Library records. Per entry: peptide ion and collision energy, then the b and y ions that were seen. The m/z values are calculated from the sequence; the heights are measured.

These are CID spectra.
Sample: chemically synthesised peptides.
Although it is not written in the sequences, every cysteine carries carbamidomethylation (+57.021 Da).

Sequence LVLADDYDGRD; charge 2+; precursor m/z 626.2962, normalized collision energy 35
213.160 25 b2
290.146 2 y2
326.244 18 b3
347.167 16 y3
370.646 2 y6(2+)
397.281 14 b4
428.159 1 y7(2+)
462.194 12 y4
463.678 4 y8(2+)
512.308 15 b5
520.220 94 y9(2+)
559.777 57 b10(2+)
569.754 9 y10(2+)
740.285 21 y6
790.398 9 b7
855.312 70 y7
905.425 7 b8
926.349 65 y8
1039.433 100 y9
1138.501 1 y10

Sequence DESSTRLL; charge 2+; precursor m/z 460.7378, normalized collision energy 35
245.186 59 y2
332.109 12 b3
338.648 4 b6(2+)
395.190 10 b7(2+)
401.287 12 y3
403.224 2 y7(2+)
419.141 3 b4
502.335 15 y4
589.367 24 y5
676.290 2 b6
676.399 100 y6
789.374 17 b7

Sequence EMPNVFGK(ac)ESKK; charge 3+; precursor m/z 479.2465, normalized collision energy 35
433.243 12 y7(2+)
473.229 10 b8(2+)
539.798 3 y9(2+)
588.325 100 y10(2+)
661.388 3 y5

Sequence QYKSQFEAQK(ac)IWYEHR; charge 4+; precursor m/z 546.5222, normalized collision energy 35
156.593 2 y2(2+)
175.119 4 y1
202.099 1 y4(3+)
264.126 1 y5(3+)
292.129 2 b2
302.646 10 y4(2+)
312.178 15 y2
318.161 3 b5(2+)
358.522 2 y7(3+)
391.695 2 b6(2+)
395.685 52 y5(2+)
401.209 3 y8(3+)
424.888 13 y9(3+)
427.547 9 b10(3+)
441.220 28 y3
452.227 18 y6(2+)
456.217 12 b7(2+)
465.242 3 b11(3+)
467.902 3 y10(3+)
491.735 5 b8(2+)
507.256 10 b4
516.925 26 y11(3+)
527.268 15 b12(3+)
537.280 85 y7(2+)
555.764 50 b9(2+)
581.623 2 b13(3+)
588.622 4 y13(3+)
601.309 34 y8(2+)
604.284 64 y4
624.637 3 b14(3+)
635.315 2 b5
636.828 76 y9(2+)
640.817 13 b10(2+)
670.323 11 b15(3+)
685.674 15 y15(3+)
697.359 12 b11(2+)
701.349 85 y10(2+)
774.883 34 y11(2+)
782.383 6 b6
790.363 100 y5
871.930 2 b13(2+)
882.429 3 y13(2+)
903.447 11 y6
911.426 4 b7
936.452 1 b14(2+)
946.476 2 y14(2+)
1110.521 2 b9

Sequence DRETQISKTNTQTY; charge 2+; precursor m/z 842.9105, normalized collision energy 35
272.135 1 b2
283.129 2 y2
401.178 2 b3
411.187 4 y3
428.214 2 y7(2+)
471.730 2 y8(2+)
502.226 5 b4
512.235 4 y4
528.272 3 y9(2+)
530.275 2 b9(2+)
587.297 2 b10(2+)
626.278 5 y5
630.284 22 b5
637.820 3 b11(2+)
642.825 5 y11(2+)
701.850 11 b12(2+)
727.326 9 y6
743.368 100 b6
752.374 14 b13(2+)
785.397 76 y13(2+)
830.400 14 b7
855.421 7 y7
942.453 28 y8
958.495 46 b8
1055.537 7 y9
1059.543 8 b9
1173.586 14 b10
1183.595 1 y10
1274.634 9 b11
1284.643 3 y11
1413.686 2 y12

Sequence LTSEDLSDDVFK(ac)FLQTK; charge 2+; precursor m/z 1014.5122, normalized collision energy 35
376.219 11 y3
431.214 3 b4
489.303 25 y4
526.811 6 y8(2+)
546.241 10 b5
636.372 73 y5
641.838 10 y10(2+)
659.325 12 b6
685.354 2 y11(2+)
741.896 5 y12(2+)
746.357 16 b7
770.364 4 b13(2+)
799.409 9 y13(2+)
806.477 49 y6
826.906 11 b14(2+)
861.384 22 b8
863.930 15 y14(2+)
907.446 14 y15(2+)
941.459 13 b16(2+)
953.545 100 y7
957.970 16 y16(2+)
976.411 26 b9
1052.614 24 y8
1075.479 19 b10
1167.641 28 y9
1222.547 19 b11
1282.668 42 y10
1369.700 83 y11
1392.653 19 b12
1482.784 23 y12
1539.721 17 b13
1597.811 21 y13
1652.805 15 b14
1780.864 12 b15
1813.885 1 y15
1881.912 4 b16

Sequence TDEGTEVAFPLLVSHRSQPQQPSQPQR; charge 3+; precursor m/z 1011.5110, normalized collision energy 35
400.230 1 y3
533.275 1 y9(2+)
597.305 3 y10(2+)
615.321 4 y5
633.236 2 b6
712.374 4 y6
718.871 3 y12(2+)
732.305 4 b7
787.401 4 y13(2+)
803.342 4 b8
830.917 21 y14(2+)
840.432 2 y7
880.451 11 y15(2+)
936.993 3 y16(2+)
950.410 5 b9
968.491 2 y8
984.495 8 b18(2+)
993.535 5 y17(2+)
1042.061 100 y18(2+)
1065.544 6 y9
1115.596 70 y19(2+)
1151.114 97 y20(2+)
1160.547 2 b11
1193.602 2 y10
1200.648 44 y21(2+)
1265.170 26 y22(2+)
1280.634 1 y11
1317.151 4 b24(2+)
1344.204 11 y24(2+)
1372.699 2 b13
1408.726 4 y25(2+)

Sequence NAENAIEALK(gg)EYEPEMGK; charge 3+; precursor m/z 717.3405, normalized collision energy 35
204.134 1 y2
281.139 2 y5(2+)
315.130 9 b3
335.175 3 y3
427.192 5 y7(2+)
429.173 5 b4
464.217 3 y4
491.713 3 y8(2+)
500.210 13 b5
561.270 47 y5
584.801 8 b10(2+)
612.782 25 y9(2+)
613.294 28 b6
649.323 24 b11(2+)
669.324 13 y10(2+)
690.313 42 y6
704.842 11 y11(2+)
730.854 6 b12(2+)
742.337 5 b7
769.364 18 y12(2+)
795.376 11 b13(2+)
813.374 11 b8
825.906 39 y13(2+)
843.902 7 b14(2+)
853.376 25 y7
861.424 39 y14(2+)
908.423 7 b15(2+)
918.446 100 y15(2+)
926.458 50 b9
973.944 15 b16(2+)
982.419 87 y8
1002.454 4 b17(2+)
1018.486 17 y17(2+)
1168.596 2 b10
1224.557 3 y9
1297.638 1 b11
1337.641 1 y10

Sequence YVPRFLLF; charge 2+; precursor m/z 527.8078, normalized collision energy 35
166.086 18 y1
263.139 39 b2
279.170 19 y2
348.216 2 y5(2+)
388.726 5 b6(2+)
396.742 39 y6(2+)
445.268 48 b7(2+)
516.293 2 b4
539.323 3 y4
695.424 4 y5
776.445 16 b6
792.477 100 y6
889.529 29 b7

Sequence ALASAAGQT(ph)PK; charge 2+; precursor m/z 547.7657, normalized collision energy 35
185.128 12 b2
244.166 5 y2
256.166 15 b3
341.152 2 y6(2+)
343.198 11 b4
414.235 32 b5
420.187 1 y8(2+)
425.180 18 y3
455.705 39 y9(2+)
485.272 43 b6
512.247 4 y10(2+)
610.260 99 y5
670.352 15 b8
681.297 100 y6
752.334 26 y7
839.366 28 y8
851.366 3 b9
910.403 38 y9
948.419 5 b10